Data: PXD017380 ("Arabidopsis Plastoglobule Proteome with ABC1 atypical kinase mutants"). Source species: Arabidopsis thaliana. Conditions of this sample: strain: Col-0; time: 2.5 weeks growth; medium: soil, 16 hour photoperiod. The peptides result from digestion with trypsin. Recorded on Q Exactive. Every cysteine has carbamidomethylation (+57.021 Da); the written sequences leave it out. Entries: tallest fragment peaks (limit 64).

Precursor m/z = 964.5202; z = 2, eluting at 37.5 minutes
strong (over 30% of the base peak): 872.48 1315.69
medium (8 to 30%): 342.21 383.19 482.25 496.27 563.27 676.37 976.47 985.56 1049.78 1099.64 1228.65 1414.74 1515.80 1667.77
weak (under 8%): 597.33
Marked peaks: 342.21 (b3) | 496.27 (b5-H2O) | 563.27 (y5) | 597.33 (int. PVLATD) | 676.37 (y6) | 872.48 (y8) | 985.56 (y9) | 1228.65 (y11) | 1315.69 (y12) | 1414.74 (y13) | 1515.80 (y14)
Candidate: ILDATVSENLPVLATDEK [90%]
Modifications: none
Elemental formula: C84H142N20O31
Calculated monoisotopic mass: 1927.0150 Da
Mass error: +5.6 ppm
Cleavages seen: 9 of 17
Species: Arabidopsis thaliana
Measured neutral mass: 1927.026 Da
Termini: one end was not made by the enzyme
Residues whose order the peaks leave open: I1-D3, E8-N9, P11-V12, A14-K18